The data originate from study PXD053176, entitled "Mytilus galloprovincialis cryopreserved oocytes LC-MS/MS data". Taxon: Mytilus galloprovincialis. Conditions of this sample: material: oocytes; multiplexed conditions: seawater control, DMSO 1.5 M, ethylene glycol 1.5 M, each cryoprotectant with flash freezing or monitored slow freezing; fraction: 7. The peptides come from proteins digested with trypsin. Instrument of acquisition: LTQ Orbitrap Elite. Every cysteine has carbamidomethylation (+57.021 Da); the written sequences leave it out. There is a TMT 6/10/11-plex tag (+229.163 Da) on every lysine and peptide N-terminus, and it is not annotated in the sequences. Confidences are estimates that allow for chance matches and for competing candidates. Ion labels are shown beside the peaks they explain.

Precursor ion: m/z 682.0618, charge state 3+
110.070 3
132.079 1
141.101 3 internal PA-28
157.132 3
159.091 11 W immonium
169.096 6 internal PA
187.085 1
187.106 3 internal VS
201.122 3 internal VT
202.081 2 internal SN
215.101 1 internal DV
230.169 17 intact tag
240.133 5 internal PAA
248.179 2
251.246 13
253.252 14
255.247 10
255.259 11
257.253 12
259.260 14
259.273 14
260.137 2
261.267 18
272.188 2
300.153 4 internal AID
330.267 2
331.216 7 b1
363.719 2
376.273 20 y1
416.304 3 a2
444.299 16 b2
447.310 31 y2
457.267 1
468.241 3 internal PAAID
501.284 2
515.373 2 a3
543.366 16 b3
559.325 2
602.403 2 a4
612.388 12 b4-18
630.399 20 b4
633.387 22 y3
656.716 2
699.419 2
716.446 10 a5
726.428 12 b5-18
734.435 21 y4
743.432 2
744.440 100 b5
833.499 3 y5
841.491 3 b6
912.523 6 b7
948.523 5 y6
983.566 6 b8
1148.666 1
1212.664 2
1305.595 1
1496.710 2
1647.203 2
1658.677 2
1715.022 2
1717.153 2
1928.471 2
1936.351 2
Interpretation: TIVSNPAAIDVTWAK (prob. 99%)
Modified residues: only the fixed ones; Molecular formula: C88[13C]8H156N20[15N]2O26; Calculated monoisotopic mass: 2043.1770 Da; Explained intensity: 71%; Bond coverage: 14 of 14; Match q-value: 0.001; Source protein: Hemicentin (MGAL_10B047027, A0A8B6FU41); Position in protein: 2176-2190; Cleavage: one end was not made by the enzyme